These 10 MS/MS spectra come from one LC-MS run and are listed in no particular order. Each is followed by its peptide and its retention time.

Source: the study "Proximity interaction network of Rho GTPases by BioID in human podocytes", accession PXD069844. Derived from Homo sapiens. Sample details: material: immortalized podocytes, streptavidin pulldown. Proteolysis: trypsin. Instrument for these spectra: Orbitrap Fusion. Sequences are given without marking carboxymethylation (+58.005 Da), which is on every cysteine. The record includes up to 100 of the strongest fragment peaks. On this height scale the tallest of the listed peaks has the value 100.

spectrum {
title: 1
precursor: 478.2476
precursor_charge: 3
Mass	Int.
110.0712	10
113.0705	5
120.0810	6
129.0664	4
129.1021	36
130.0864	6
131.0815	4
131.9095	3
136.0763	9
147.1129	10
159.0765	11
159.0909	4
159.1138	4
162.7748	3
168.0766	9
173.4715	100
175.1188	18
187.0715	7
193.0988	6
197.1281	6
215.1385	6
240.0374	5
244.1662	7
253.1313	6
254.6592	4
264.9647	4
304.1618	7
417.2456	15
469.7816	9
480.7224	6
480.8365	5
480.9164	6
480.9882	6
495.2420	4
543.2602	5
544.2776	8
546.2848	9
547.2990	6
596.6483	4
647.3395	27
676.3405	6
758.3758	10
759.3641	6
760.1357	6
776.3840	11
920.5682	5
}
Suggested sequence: ASKQELETELER
Assignment confidence: confident
Also possible: none found
Identified fragments:
ion	m/z
y_5	647.3395
y_1	175.1188
y_3	417.2456
b_2	159.0765
y_6	776.3840
y_6-H2O	758.3758
y_4	546.2848
b_5	544.2776
y_2	304.1618
y_6-NH3	759.3641
a_2	131.0815
RT: 56.4 min

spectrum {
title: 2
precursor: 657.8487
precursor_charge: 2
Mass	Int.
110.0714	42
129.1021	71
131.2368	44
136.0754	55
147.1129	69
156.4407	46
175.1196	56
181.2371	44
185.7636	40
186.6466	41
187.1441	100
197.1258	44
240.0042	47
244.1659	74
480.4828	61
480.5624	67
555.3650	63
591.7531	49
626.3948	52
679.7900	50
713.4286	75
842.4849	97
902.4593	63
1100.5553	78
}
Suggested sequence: LTEEESAPIGIR
Assignment confidence: confident
Also possible: none found
Identified fragments:
ion	m/z
a_2	187.1441
y_8	842.4849
y_10	1100.5553
y_7	713.4286
y_5	555.3650
y_1	175.1196
y_6	626.3948
b_2-H2O	197.1258
RT: 73.0 min

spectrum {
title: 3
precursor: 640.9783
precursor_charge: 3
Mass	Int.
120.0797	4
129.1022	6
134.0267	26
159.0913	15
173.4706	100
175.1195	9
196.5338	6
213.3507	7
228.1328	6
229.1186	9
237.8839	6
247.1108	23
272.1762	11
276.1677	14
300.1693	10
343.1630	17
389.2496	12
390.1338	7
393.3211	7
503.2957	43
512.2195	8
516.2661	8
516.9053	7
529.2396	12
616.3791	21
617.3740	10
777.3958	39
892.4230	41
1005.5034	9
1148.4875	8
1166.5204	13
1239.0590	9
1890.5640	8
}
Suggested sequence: WLNDLLCLDCLNITR
Assignment confidence: confident
Also possible: none found
Identified fragments:
ion	m/z
y_4	503.2957
y_7	892.4230
y_6	777.3958
y_5	616.3791
internal-LND	343.1630
imm W	159.0913
y_2	276.1677
y_9	1166.5204
y_3	389.2496
b_4	529.2396
a_2	272.1762
b_2	300.1693
internal-DL	229.1186
y_8	1005.5034
y_1	175.1195
b_4-NH3	512.2195
internal-CLD	390.1338
internal-LN	228.1328
RT: 163.1 min

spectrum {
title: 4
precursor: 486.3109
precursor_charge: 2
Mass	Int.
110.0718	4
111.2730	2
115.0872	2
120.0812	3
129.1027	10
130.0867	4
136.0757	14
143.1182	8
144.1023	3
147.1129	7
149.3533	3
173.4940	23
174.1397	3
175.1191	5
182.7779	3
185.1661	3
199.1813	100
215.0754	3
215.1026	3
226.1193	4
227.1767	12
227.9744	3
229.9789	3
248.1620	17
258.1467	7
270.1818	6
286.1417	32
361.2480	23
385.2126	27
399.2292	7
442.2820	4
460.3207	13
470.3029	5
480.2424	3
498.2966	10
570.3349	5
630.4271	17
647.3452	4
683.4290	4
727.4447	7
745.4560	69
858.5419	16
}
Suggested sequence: LIDGIVLTK
Assignment confidence: confident
Also possible: none found
Identified fragments:
ion	m/z
a_2	199.1813
y_7	745.4560
internal-IDG	286.1417
internal-DGIV	385.2126
y_3	361.2480
y_6	630.4271
y_2	248.1620
y_8	858.5419
y_4	460.3207
b_2	227.1767
y_1-H2O	129.1027
b_4	399.2292
y_1	147.1129
y_7-H2O	727.4447
y_1-NH3	130.0867
RT: 90.9 min

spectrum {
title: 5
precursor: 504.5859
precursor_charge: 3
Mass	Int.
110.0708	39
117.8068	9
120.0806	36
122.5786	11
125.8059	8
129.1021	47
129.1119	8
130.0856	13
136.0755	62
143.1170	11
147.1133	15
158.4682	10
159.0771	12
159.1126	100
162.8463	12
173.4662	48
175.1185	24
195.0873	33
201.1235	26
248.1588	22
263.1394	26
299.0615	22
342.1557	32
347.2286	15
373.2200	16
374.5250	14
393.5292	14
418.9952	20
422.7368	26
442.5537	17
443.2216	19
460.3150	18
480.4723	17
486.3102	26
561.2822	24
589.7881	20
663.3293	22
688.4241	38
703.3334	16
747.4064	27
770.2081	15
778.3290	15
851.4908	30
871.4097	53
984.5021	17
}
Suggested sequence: SVFGHICSHLTPR
Assignment confidence: confident
Also possible: none found
Identified fragments:
ion	m/z
a_2	159.1126
y_7	871.4097
imm H	110.0708
imm F	120.0806
internal-FGH	342.1557
y_4	486.3102
y_9^2	561.2822
y_1	175.1185
y_11^2	663.3293
y_10^2	589.7881
y_11^3	442.5537
y_8	984.5021
y_3	373.2200
y_10^3	393.5292
RT: 81.0 min

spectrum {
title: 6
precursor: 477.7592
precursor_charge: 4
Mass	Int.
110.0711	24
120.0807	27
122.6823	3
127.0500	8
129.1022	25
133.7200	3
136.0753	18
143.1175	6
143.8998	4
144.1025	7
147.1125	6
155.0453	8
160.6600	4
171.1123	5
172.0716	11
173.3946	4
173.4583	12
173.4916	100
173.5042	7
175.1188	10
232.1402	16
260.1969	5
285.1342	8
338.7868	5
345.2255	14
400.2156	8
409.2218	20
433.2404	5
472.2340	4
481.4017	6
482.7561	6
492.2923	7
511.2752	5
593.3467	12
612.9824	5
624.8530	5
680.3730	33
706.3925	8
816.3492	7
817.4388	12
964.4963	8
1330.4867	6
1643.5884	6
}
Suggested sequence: GNTPKYGLIFHSTFIGR
Assignment confidence: confident
Also possible: none found
Identified fragments:
ion	m/z
y_6	680.3730
imm F	120.0807
imm H	110.0711
y_7^2	409.2218
imm Y	136.0753
y_2	232.1402
y_3	345.2255
y_7	817.4388
y_5	593.3467
b_2	172.0716
y_1	175.1188
internal-FH	285.1342
b_2-NH3	155.0453
y_8	964.4963
y_7-H2O^2	400.2156
y_4	492.2923
y_8^2	482.7561
internal-GL-CO	143.1175
internal-GL	171.1123
RT: 95.6 min

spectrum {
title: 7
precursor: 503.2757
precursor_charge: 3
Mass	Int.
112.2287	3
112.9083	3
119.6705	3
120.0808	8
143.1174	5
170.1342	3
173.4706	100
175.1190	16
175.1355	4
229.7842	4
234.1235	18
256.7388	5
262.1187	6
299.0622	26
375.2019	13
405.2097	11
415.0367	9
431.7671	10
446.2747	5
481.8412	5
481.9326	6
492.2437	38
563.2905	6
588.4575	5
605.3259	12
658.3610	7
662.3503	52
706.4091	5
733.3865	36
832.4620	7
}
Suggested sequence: NFLTSLVAGLSTER
Assignment confidence: confident
Also possible: none found
Identified fragments:
ion	m/z
y_6	662.3503
y_4	492.2437
y_7	733.3865
a_2	234.1235
y_1	175.1190
b_3	375.2019
y_5	605.3259
y_3	405.2097
imm F	120.0808
y_8	832.4620
b_6-H2O	658.3610
b_2	262.1187
b_5	563.2905
RT: 149.3 min

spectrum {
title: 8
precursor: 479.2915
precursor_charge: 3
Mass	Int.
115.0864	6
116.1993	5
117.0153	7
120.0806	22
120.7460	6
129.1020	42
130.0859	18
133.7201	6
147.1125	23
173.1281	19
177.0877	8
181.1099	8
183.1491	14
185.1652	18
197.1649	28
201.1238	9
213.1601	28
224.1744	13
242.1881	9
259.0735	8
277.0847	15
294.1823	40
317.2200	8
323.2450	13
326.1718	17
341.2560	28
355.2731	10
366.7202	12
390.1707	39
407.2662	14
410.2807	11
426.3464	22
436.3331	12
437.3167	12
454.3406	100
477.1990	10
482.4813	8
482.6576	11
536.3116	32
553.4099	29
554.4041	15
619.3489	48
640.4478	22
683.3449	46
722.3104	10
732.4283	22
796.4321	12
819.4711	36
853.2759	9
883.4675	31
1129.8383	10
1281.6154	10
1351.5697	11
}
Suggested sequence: KLVIVSLM(ox)ELFK
Assignment confidence: confident
Also possible: none found
Identified fragments:
ion	m/z
b_4	454.3406
y_5-CH4SO	619.3489
y_5	683.3449
y_1-H2O	129.1020
y_2	294.1823
internal-LM(ox)E	390.1707
y_4	536.3116
y_7	883.4675
b_5	553.4099
b_3	341.2560
internal-LV	213.1601
y_1	147.1125
a_4	426.3464
b_6	640.4478
imm F	120.0806
y_6-CH4SO	732.4283
internal-SL-CO	173.1281
y_1-NH3	130.0859
internal-LV-CO	185.1652
internal-M(ox)E	277.0847
y_3	407.2662
b_3-H2O	323.2450
b_2-H2O	224.1744
b_4-H2O	436.3331
y_6	796.4321
b_4-NH3	437.3167
b_2	242.1881
internal-SL	201.1238
internal-M(ox)E-H2O	259.0735
RT: 127.8 min

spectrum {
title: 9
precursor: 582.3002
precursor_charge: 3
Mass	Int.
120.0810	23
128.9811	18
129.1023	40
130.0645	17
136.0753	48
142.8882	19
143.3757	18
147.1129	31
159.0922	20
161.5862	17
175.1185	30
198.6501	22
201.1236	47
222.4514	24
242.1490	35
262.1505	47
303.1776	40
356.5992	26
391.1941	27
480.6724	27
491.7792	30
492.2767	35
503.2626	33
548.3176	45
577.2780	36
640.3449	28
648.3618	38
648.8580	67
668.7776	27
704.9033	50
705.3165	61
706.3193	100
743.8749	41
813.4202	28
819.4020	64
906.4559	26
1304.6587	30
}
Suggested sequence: LQQAKDEILEWESR
Assignment confidence: confident
Also possible: none found
Identified fragments:
ion	m/z
y_5	706.3193
y_6	819.4020
y_2	262.1505
y_12-NH3^2	743.8749
y_4	577.2780
b_2	242.1490
y_1	175.1185
y_10	1304.6587
b_7	813.4202
y_3	391.1941
imm W	159.0922
RT: 87.2 min

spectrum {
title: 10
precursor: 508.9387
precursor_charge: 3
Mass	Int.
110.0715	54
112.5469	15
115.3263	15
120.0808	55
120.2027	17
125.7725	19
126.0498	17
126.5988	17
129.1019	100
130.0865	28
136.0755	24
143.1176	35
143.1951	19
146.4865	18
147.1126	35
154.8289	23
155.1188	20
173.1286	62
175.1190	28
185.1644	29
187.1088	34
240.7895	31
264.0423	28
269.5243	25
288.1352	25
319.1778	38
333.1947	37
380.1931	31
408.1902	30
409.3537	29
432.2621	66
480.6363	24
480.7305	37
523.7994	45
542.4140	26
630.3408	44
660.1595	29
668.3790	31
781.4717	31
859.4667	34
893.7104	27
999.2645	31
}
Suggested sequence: (pyro)-QAGPAAHQLHVLGSR
Assignment confidence: confident
Also possible: none found
Identified fragments:
ion	m/z
y_4	432.2621
imm H	110.0715
y_9^2	523.7994
y_3	319.1778
a_5	380.1931
y_6	668.3790
y_7	781.4717
b_5	408.1902
y_1	175.1190
RT: 66.9 min